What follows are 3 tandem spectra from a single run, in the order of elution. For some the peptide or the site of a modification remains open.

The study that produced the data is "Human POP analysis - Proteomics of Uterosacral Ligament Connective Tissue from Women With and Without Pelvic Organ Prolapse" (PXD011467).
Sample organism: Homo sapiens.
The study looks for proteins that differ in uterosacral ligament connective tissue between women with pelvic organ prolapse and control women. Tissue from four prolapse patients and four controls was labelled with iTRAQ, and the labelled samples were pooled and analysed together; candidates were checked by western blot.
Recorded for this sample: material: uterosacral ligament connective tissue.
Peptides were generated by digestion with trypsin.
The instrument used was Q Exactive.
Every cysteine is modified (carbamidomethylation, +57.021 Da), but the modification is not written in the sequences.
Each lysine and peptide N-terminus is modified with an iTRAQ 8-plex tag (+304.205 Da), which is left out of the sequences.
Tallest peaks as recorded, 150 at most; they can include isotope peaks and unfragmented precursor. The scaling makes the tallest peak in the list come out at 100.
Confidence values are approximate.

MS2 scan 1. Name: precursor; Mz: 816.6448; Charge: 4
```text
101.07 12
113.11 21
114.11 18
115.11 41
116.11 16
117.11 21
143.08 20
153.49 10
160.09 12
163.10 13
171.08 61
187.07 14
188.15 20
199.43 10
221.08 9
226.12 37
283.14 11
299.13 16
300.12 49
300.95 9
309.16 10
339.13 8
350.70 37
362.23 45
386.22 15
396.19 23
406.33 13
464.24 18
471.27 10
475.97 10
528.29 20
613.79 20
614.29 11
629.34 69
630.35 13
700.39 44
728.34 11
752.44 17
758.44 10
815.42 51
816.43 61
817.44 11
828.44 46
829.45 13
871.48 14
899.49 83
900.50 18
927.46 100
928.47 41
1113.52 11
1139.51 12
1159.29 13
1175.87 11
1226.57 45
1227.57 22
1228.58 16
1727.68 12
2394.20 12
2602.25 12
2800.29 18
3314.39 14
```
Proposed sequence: GPP(ox)GAAGAP(ox)GPQGFQGPAGEP(ox)GEP(ox)GQTGPAGAR (35%) / something else (65%)
Fragment ions:
mz,ion
101.07,Q immonium
113.11,tag reporter
114.11,tag reporter
115.11,tag reporter
116.11,tag reporter
117.11,tag reporter
143.08,internal-AA
171.08,internal-P(ox)G
187.07,internal-GE
226.12,internal-PQ
283.14,internal-GPQ
299.13,internal-P(ox)GQ
300.12,internal-GEP(ox)
362.23,b1
396.19,internal-P(ox)GPQ
464.24,y10++
471.27,y5
528.29,y6
613.79,y13++
614.29,y13++ 13C
629.34,y7
630.35,y7 13C
700.39,b5
828.44,b7
829.45,b7 13C
899.49,b8
900.50,b8 13C
927.46,y10
928.47,y10 13C
1113.52,y12
1226.57,y13
1227.57,y13 13C
1228.58,y13 13C2

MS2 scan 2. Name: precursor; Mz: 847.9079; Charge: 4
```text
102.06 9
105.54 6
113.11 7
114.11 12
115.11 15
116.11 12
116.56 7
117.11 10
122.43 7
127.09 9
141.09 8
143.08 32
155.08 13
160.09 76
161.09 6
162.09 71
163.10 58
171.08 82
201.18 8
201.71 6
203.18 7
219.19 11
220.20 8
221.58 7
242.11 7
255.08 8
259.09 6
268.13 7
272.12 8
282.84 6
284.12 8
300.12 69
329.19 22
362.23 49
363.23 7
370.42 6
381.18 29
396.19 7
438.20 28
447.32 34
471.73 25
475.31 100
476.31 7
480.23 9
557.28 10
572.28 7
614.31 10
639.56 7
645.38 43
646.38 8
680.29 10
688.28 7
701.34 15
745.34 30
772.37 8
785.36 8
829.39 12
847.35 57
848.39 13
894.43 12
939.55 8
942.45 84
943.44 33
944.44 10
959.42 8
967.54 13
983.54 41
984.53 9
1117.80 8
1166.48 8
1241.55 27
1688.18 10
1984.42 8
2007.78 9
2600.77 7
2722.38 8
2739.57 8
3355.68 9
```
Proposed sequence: GLP(ox)GPP(ox)GAP(ox)GPQGFQGPPGEP(ox)GEP(ox)GASGPMGPR (25%) / GLP(ox)GPPGAP(ox)GPQGFQGPP(ox)GEP(ox)GEP(ox)GASGPMGPR (10%) / something else (65%)
Too few site-determining ions to place the modification firmly.
Fragment ions, assuming the first:
mz,ion
102.06,E immonium
113.11,tag reporter
114.11,tag reporter
115.11,tag reporter
116.11,tag reporter
117.11,tag reporter
242.11,internal-P(ox)GA
268.13,internal-P(ox)GP
284.12,internal-PGE
300.12,internal-GEP(ox)
329.19,y3
362.23,b1
363.23,b1 13C
381.18,internal-P(ox)GPP(ox)
396.19,internal-P(ox)GPQ
438.20,internal-P(ox)GPP(ox)G
447.32,a2
471.73,y10++
475.31,b2
476.31,b2 13C
557.28,y5
614.31,y6
645.38,b4
646.38,b4 13C
701.34,y7
772.37,y8
829.39,y9
942.45,y10
983.54,b8
1241.55,y13

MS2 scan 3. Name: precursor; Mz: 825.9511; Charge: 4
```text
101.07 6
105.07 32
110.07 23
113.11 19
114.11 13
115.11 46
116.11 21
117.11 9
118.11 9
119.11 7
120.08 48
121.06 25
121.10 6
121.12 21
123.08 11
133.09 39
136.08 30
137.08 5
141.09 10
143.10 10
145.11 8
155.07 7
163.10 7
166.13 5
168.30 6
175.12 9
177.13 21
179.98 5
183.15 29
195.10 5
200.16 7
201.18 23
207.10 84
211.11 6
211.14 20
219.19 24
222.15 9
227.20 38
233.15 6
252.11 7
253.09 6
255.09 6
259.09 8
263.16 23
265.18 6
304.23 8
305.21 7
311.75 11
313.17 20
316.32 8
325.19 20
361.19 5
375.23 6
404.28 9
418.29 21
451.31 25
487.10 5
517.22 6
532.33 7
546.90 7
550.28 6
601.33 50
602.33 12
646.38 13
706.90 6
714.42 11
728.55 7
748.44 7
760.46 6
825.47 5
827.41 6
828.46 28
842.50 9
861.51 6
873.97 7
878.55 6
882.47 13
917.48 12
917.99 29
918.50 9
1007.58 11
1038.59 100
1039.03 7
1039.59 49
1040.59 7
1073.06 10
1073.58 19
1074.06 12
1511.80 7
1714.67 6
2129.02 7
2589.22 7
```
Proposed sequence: LNNLTFLYLDHN(deam)ALESVPLNLPESLR (75%) / LNNLTFLYLDHNALESVPLNLPESLR via the M+1 peak (10%)
Deamidation and a 13C precursor both add about 1 Da.
Fragment ions, assuming the first:
mz,ion
110.07,H immonium
113.11,tag reporter
114.11,tag reporter
115.11,tag reporter
116.11,tag reporter
117.11,tag reporter
118.11,tag reporter
119.11,tag reporter
121.12,tag reporter
136.08,Y immonium
137.08,Y immonium 13C
175.12,y1
325.19,internal-PLN
375.23,y3
418.29,b1
532.33,b2
601.33,y5
602.33,y5 13C
646.38,b3
714.42,y6
828.46,y7
842.50,b5-H2O
873.97,b12-NH3++
882.47,b12++
917.99,b13++
1007.58,b6
1038.59,y9
1039.03,b15++
1039.59,y9 13C
1040.59,y9 13C2
1074.06,b16-NH3++